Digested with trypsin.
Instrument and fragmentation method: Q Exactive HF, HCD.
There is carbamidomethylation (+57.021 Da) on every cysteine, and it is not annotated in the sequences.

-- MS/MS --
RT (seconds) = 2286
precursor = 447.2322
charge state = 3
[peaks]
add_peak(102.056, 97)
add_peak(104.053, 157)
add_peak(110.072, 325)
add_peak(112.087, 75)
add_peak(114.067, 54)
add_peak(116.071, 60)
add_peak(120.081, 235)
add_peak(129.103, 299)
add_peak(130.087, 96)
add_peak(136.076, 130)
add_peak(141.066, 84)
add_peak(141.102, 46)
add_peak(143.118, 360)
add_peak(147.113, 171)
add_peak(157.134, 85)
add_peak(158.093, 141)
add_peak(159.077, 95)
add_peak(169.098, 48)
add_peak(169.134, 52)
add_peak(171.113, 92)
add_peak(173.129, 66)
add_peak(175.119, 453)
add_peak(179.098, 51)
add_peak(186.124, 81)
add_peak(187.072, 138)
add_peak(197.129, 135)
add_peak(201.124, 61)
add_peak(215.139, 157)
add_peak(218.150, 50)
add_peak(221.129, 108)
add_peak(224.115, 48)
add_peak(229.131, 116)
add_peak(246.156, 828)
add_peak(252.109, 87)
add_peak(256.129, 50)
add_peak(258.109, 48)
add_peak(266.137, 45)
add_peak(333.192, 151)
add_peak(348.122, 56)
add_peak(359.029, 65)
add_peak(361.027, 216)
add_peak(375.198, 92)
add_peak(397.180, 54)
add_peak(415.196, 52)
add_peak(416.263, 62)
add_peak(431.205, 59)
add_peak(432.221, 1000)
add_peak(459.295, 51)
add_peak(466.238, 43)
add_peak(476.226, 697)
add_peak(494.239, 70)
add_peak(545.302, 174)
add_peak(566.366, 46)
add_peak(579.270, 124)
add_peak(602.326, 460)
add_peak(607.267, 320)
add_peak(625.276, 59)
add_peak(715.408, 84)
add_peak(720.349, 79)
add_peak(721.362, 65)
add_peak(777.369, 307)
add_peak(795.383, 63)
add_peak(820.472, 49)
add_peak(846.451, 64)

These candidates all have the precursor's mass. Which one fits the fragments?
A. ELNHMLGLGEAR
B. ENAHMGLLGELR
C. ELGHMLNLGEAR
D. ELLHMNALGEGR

Option: A; peptide: ELNHMLGLGEAR. Count of matched b and y ions: 11 for A, 1 for B, 6 for C and 2 for D.

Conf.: 99%
Ions assigned: 175.119 -> y1, 246.156 -> y2, 375.198 -> y3, 432.221 -> y4, 545.302 -> y5, 602.326 -> y6, 715.408 -> y7, 846.451 -> y8, 494.239 -> b4, 625.276 -> b5, 795.383 -> b7, 158.093 -> y1-NH3, 229.131 -> y2-NH3, 179.098 -> y3-H2O^2, 415.196 -> y4-NH3, 476.226 -> b4-H2O, 607.267 -> b5-H2O, 720.349 -> b6-H2O, 777.369 -> b7-H2O, 102.056 -> a1, 215.139 -> a2, 466.238 -> a4, 143.118 -> int(LG-CO), 159.077 -> int(GE-CO), 171.113 -> int(LG), 187.072 -> int(GE), 224.115 -> int(NH-CO), 252.109 -> int(NH), 258.109 -> int(GEA), 104.053 -> imm(M), 110.072 -> imm(H), 112.087 -> imm(R-NH3)